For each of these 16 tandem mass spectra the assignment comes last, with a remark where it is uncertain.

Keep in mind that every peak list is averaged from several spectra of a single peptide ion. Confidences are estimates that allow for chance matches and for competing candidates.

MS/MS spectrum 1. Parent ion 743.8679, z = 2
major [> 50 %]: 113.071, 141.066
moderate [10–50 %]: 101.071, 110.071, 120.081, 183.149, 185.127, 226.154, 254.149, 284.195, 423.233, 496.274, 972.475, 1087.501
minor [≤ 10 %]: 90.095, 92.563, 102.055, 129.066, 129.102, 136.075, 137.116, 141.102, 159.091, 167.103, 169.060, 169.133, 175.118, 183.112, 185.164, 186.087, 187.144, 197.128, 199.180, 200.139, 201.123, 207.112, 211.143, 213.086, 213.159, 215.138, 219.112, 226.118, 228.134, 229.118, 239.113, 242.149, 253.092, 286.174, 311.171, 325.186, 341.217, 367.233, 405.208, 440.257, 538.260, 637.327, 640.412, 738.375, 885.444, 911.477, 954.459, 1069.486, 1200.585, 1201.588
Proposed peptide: (carb)-PLLDSFTVDHTR(carb)
ID confidence: 90%
Marked peaks: H immonium at 110.07, a1 at 113.07, F immonium at 120.08, b1 at 141.07, internal TV-18 at 183.11, internal TV at 201.12, a2 at 226.15, internal LD at 229.12, internal HT at 239.11, internal DH at 253.09, b2 at 254.15, b3 at 367.23

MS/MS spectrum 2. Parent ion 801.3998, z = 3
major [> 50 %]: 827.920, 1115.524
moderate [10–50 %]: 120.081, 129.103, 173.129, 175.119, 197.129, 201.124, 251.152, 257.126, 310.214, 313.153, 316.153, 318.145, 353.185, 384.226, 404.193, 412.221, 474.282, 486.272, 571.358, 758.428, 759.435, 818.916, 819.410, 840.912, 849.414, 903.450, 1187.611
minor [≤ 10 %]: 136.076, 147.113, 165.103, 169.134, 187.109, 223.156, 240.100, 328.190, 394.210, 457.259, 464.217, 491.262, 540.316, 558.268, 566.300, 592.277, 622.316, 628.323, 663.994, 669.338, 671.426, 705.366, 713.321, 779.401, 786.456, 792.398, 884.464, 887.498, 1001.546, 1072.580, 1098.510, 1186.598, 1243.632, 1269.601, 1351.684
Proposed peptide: STFQQLPGT(carb)GVKPDQFHSQTR
ID confidence: 90%
Marked peaks: F immonium at 120.08, y1 at 175.12, b3-18 at 318.15, internal FQQ at 404.19, internal LPGT(carb) at 412.22, b4 at 464.22, y4 at 491.26, y9^2+ at 558.27, b5 at 592.28, y10^2+ at 622.32, y5 at 628.32, b6 at 705.37, y14-17^2+ at 792.40, y15-17^2+ at 840.91, y15^2+ at 849.41, y7 at 903.45, y9-17 at 1098.51, y9 at 1115.52, y10 at 1243.63

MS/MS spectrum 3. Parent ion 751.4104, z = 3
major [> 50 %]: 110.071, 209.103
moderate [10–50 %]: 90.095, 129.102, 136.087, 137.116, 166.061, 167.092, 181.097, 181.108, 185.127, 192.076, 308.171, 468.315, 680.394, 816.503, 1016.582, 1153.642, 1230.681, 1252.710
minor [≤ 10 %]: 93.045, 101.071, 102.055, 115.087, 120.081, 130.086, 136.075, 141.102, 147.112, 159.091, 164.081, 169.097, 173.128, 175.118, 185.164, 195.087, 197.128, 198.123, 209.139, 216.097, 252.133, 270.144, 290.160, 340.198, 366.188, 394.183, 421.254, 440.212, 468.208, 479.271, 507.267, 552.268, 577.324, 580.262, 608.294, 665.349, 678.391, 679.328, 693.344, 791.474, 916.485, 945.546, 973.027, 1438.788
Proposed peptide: AHVIAGAGHWVHAEK(+8)PDAVLR(+10)
ID confidence: 99%
Marked peaks: E immonium at 102.06, H immonium at 110.07, W immonium at 159.09, internal GH-28 at 167.09, a2 at 181.11, y1 at 185.13, internal GH at 195.09, b2 at 209.10, b3-18 at 290.16, b3 at 308.17, b4 at 421.25, y4 at 468.32, y10^2+ at 577.32, y6 at 680.39, y7 at 816.50, y17^2+ at 916.49, y8 at 945.55, y18^2+ at 973.03, y9 at 1016.58, y10 at 1153.64, y11 at 1252.71, y12 at 1438.79

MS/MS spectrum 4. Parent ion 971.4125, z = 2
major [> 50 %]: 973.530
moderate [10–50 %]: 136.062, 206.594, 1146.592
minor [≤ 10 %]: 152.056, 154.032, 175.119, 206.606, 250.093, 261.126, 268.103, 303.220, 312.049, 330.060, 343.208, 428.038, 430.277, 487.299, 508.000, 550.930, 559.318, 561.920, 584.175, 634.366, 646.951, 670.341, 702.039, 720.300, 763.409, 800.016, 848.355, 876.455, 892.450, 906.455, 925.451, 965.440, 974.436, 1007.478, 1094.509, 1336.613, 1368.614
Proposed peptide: RC(cam)EC(cam)NQSDEEFGGVVR
ID confidence: 99%
Marked peaks: y1 at 175.12, y4 at 430.28, y5 at 487.30, y6 at 634.37, y7 at 763.41, y8 at 892.45, y9 at 1007.48, y10 at 1094.51, y12 at 1336.61

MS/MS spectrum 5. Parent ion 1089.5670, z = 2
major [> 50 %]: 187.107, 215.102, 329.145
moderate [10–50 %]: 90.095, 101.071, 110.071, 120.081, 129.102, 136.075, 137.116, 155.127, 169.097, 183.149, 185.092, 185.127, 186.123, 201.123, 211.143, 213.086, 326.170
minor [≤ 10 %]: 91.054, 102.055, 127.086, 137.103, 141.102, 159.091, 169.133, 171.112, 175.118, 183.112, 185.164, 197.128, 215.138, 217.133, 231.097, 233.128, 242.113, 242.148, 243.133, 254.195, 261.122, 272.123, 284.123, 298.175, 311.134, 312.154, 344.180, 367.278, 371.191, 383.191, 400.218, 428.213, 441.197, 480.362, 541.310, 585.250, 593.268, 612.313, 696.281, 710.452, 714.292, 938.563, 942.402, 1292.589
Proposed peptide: DVNVPDIGSDEVEVTEILVK(+8)
ID confidence: 90%
Marked peaks: E immonium at 102.06, y1-18 at 137.12, y1 at 155.13, a2 at 187.11, b2 at 215.10, y2 at 254.20, b3-18 at 311.13, internal VPD at 312.15, internal PDI at 326.17, b3 at 329.15, internal TEI at 344.18, y3 at 367.28, internal PDIG at 383.19, a4 at 400.22, b4 at 428.21, y4 at 480.36, internal PDIGSD at 585.25, y6 at 710.45, y8 at 938.56

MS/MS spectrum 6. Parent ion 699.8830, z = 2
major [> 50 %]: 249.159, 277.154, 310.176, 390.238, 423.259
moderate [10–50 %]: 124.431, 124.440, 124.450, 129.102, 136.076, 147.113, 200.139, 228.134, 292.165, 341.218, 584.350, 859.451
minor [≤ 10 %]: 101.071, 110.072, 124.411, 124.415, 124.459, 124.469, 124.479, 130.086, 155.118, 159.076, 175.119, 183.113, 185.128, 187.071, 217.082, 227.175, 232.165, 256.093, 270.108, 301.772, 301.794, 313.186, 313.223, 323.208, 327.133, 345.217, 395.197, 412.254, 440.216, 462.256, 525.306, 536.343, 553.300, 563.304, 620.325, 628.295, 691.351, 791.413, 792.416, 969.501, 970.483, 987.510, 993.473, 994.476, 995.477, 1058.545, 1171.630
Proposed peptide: NLLAQPAAGTTE(me)AK
ID confidence: 99%
Marked peaks: Q immonium at 101.07, y1-18 at 129.10, y1-17 at 130.09, y1 at 147.11, a2 at 200.14, b2 at 228.13, internal LAQ at 313.19, a3 at 313.22, b3-18 at 323.21, b3 at 341.22, b4 at 412.25, y4 at 462.26, y5 at 563.30, y6 at 620.33, y9 at 859.45, y10-18 at 969.50, y10-17 at 970.48, y10 at 987.51, y11 at 1058.55, y12 at 1171.63

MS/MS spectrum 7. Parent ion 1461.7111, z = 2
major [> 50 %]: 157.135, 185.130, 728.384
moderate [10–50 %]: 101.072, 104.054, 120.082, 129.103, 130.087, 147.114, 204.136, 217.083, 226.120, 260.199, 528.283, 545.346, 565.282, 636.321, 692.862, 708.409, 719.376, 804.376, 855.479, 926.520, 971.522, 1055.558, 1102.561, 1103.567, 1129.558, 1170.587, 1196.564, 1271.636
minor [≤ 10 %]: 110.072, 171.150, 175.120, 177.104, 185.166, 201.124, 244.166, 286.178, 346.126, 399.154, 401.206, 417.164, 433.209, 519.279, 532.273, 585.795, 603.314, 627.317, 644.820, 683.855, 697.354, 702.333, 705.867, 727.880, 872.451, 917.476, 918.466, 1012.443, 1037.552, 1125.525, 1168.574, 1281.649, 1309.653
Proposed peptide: ALQTAGKSDVM(ox)VVGFDGTPDGEKAVNDGK
ID confidence: 90%
Marked peaks: Q immonium at 101.07, M immonium at 104.05, F immonium at 120.08, y1-18 at 129.10, y1-17 at 130.09, y1 at 147.11, a2 at 157.14, b2 at 185.13, y2 at 204.14, internal PDGE at 399.15, y4 at 433.21, y5 at 532.27, y6 at 603.31, b9 at 872.45, y9 at 917.48, y9 13C at 918.47, b10 at 971.52, y11 at 1129.56

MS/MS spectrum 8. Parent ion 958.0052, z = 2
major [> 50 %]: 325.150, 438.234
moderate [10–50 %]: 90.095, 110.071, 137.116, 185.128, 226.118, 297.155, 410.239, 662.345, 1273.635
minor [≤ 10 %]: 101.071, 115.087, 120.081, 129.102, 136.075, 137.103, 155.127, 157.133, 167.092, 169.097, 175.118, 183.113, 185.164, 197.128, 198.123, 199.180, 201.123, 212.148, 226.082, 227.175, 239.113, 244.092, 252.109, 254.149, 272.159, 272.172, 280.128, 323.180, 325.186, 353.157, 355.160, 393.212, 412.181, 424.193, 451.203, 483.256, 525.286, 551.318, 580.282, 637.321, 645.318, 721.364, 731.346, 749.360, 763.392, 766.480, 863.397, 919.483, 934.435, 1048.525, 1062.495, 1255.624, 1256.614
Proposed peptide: QNVLLVPQEGVTHNAQGK(-nh3)
ID confidence: 60%
Could also be: something unlisted (40%)
Marked peaks: a1 at 101.07, H immonium at 110.07, y2-18 at 169.10, b2-17 at 226.08, y3-18 at 297.16, b3-17 at 325.15, internal VPQ at 325.19, internal THN at 353.16, internal PQE at 355.16, internal PQEG at 412.18, internal THNA at 424.19, b4-17 at 438.23, internal HNAQ at 451.20, b5-17 at 551.32, y6 at 637.32

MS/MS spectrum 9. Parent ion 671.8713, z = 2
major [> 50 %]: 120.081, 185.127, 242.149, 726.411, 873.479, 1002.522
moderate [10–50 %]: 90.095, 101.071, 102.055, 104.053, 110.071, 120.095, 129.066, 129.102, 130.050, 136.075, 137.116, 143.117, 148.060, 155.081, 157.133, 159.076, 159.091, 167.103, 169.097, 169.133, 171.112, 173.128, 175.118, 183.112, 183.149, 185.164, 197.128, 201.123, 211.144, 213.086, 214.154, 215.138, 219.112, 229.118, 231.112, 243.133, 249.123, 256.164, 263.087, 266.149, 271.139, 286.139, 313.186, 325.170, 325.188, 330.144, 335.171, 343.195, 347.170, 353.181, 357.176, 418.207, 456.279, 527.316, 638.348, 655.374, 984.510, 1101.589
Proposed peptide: AGIVEFAQALSAR(+10)
ID confidence: 99%
Marked peaks: a2 at 101.07, E immonium at 102.06, F immonium at 120.08, b2 at 129.07, internal GI-28 at 143.12, internal SA at 159.08, internal GI at 171.11, internal LS-28 at 173.13, internal LS-18 at 183.11, y1 at 185.13, internal LS at 201.12, a3 at 214.15, internal FA at 219.11, internal VE at 229.12, b3 at 242.15, y2 at 256.16, internal AQA at 271.14, internal QAL at 313.19, y3-18 at 325.19, y3 at 343.20, internal FAQ at 347.17, internal FAQA at 418.21, y4 at 456.28, y5 at 527.32, y6-17 at 638.35, y6 at 655.37, y7 at 726.41, y8 at 873.48, y9-18 at 984.51, y9 at 1002.52, y10 at 1101.59

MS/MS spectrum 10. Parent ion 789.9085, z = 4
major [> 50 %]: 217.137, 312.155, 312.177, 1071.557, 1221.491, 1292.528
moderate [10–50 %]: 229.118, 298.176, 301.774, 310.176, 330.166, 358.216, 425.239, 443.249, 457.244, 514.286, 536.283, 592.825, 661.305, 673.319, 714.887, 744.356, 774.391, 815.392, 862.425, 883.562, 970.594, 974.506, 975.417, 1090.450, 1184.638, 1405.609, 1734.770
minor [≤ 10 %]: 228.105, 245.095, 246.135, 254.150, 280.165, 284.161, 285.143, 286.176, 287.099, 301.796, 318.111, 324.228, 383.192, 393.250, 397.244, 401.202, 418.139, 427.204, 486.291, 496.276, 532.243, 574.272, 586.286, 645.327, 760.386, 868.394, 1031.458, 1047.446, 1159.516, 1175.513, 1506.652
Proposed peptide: SAMEPVWNGKEFVPRLMLPISLSFDHR
ID confidence: 90%
Marked peaks: internal PIS-18 at 280.17, internal PIS at 298.18, y2 at 312.18, internal LPI at 324.23, internal LML at 358.22, y3 at 427.20, y9^2+ at 536.28, y4 at 574.27, y10^2+ at 592.83, y5 at 661.31, y12^2+ at 714.89, y6 at 774.39, y8 at 974.51, y9 at 1071.56, y10 at 1184.64

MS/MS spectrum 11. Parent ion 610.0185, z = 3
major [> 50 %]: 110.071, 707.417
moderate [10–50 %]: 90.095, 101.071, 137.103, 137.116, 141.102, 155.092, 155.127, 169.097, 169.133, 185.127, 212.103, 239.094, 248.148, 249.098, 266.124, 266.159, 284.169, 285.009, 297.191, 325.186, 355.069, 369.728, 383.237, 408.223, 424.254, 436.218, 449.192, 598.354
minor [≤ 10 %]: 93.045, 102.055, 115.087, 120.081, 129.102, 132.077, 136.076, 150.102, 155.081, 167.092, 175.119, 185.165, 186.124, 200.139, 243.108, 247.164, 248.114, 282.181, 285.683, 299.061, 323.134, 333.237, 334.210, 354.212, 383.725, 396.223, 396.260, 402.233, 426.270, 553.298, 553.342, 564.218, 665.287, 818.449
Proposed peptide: HQK(+8)PVPALNQPGGIVEK(+8)
ID confidence: 99%
Marked peaks: Q immonium at 101.07, E immonium at 102.06, H immonium at 110.07, y1-18 at 137.12, y1 at 155.13, internal PGG at 212.10, b2-18 at 248.11, b2-17 at 249.10, b2 at 266.12, y2-18 at 266.16, internal PAL at 282.18, y2 at 284.17, internal PGGI at 325.19, internal K(+8)PV at 333.24, y7^2+ at 354.21, y3 at 383.24, b7^2+ at 383.73, internal PALN at 396.22, b3 at 402.23, internal PGGIV at 424.25, internal PGGIVE at 553.30, y5 at 553.34, b5 at 598.35, y7 at 707.42, y8-17 at 818.45

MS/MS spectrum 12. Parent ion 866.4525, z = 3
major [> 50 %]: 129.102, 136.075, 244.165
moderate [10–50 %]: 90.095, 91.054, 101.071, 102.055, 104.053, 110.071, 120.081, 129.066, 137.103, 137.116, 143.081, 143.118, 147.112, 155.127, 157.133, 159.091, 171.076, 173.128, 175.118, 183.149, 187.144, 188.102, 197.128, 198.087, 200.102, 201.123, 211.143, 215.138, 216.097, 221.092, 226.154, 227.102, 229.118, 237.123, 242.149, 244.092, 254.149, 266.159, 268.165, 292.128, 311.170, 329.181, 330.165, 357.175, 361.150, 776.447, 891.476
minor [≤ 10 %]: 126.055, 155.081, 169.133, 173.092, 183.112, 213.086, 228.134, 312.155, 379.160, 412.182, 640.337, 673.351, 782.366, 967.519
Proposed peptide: NTYGALASLELAQQFVDK(+8)NELEK(+8)
ID confidence: 90%
Marked peaks: Q immonium at 101.07, E immonium at 102.06, F immonium at 120.08, Y immonium at 136.08, y1-18 at 137.12, y1 at 155.13, a2 at 188.10, b2-18 at 198.09, b2 at 216.10, internal GAL at 242.15, y2-18 at 266.16, internal YGA at 292.13, internal SLE-18 at 312.16, internal SLE at 330.17, internal NEL at 357.18, b3-18 at 361.15, b3 at 379.16, y5 at 640.34, y6 at 776.45

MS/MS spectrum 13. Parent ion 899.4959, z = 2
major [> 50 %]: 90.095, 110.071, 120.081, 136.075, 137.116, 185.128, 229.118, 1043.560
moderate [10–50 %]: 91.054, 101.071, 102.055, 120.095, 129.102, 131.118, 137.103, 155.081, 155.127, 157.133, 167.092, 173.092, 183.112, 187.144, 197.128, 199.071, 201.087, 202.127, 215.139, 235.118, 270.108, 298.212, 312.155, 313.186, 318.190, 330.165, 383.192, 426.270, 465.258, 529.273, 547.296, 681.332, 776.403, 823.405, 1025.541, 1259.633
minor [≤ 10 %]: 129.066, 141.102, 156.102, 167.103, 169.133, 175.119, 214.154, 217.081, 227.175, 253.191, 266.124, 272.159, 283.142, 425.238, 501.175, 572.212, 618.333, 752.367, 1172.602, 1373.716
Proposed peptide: ALLQISEPGLSAAPHQR(+10)
ID confidence: 99%
Marked peaks: Q immonium at 101.07, E immonium at 102.06, H immonium at 110.07, a2 at 157.13, b2 at 185.13, internal LSA at 272.16, b3 at 298.21, internal ISE-18 at 312.16, y2 at 313.19, internal ISE at 330.17, b4 at 426.27, y4 at 547.30, y5 at 618.33, y7 at 776.40, y10-18 at 1025.54, y10 at 1043.56, y11 at 1172.60, y12 at 1259.63

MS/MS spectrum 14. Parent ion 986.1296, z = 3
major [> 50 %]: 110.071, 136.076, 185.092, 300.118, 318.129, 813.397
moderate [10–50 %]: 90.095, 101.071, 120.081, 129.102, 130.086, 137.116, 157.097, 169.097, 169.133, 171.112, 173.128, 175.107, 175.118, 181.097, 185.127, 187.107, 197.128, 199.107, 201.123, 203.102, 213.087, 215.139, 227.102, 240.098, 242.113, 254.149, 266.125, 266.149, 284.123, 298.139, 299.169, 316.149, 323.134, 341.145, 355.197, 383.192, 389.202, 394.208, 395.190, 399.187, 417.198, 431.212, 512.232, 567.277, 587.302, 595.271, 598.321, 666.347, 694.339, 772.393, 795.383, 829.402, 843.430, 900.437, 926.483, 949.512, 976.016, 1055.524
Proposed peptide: QQM(ox)MEHEVRTEGGFRLYTESDLQR
ID confidence: 60%
Could also be: something unlisted (40%)
Marked peaks: a1 at 101.07, H immonium at 110.07, F immonium at 120.08, Y immonium at 136.08, y1 at 175.12, b2-17 at 240.10, y4^2+ at 266.15

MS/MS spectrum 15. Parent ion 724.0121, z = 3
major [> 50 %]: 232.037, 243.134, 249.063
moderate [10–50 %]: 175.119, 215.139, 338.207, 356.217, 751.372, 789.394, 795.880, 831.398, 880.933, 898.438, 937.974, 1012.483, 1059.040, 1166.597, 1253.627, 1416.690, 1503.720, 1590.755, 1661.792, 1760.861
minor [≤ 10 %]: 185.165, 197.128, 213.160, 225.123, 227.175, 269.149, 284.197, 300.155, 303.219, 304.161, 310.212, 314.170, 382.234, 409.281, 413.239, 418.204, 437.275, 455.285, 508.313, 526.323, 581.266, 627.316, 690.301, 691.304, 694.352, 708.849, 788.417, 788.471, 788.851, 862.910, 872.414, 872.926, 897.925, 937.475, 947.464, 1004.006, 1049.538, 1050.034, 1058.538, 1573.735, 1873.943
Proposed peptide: ELIVASSY(ph)SKNFGLYNER
ID confidence: 65%
Could also be: ELIVAS(ph)SYSKNFGLYNER (15%); ELIVASS(ph)YSKNFGLYNER (10%); ELIVASSYS(ph)KNFGLYNER (10%)
Localization is not certain.
Marked peaks, taking the likeliest candidate: y1 at 175.12, a2 at 215.14, b2-18 at 225.12, b2 at 243.13, internal IVA at 284.20, y2 at 304.16, b3-18 at 338.21, b3 at 356.22, y3 at 418.20, b4-18 at 437.28, b4 at 455.29, b5-18 at 508.31, b5 at 526.32, y4 at 581.27, y5 at 694.35, y6 at 751.37, y7 at 898.44, y8 at 1012.48

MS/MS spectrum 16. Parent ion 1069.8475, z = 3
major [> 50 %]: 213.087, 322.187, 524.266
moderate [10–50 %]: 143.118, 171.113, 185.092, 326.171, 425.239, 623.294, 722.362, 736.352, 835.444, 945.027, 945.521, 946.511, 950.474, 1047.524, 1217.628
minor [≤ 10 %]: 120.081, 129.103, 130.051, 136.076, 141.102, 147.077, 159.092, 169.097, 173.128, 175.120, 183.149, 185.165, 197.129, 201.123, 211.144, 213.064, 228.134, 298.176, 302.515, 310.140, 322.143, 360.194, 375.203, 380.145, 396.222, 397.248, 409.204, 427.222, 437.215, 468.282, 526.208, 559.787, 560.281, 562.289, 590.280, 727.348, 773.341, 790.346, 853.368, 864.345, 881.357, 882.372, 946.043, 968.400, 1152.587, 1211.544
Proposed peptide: MIEADM(ox)HIDAASGGFLAPFVAPDIVWDFR
ID confidence: 60%
Could also be: M(ox)IEADMHIDAASGGFLAPFVAPDIVWDFR (30%)
Localization is not certain.
Marked peaks, taking the likeliest candidate: F immonium at 120.08, internal AP-28 at 141.10, internal VA-28 at 143.12, W immonium at 159.09, internal AP at 169.10, internal VA at 171.11, y1 at 175.12, internal PD-28 at 185.09, internal PD at 213.09, y2 at 322.19, internal PDI at 326.17, internal GGFL at 375.20, internal PDIV at 425.24, y3 at 437.22, y8^2+ at 524.27, y9^2+ at 559.79, y9^2+ 13C at 560.28, y4 at 623.29, y5 at 722.36, y6 at 835.44, y7 at 950.47, y8 at 1047.52, y10 at 1217.63

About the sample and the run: Taxon: Escherichia coli. The peptide ions were fragmented by HCD.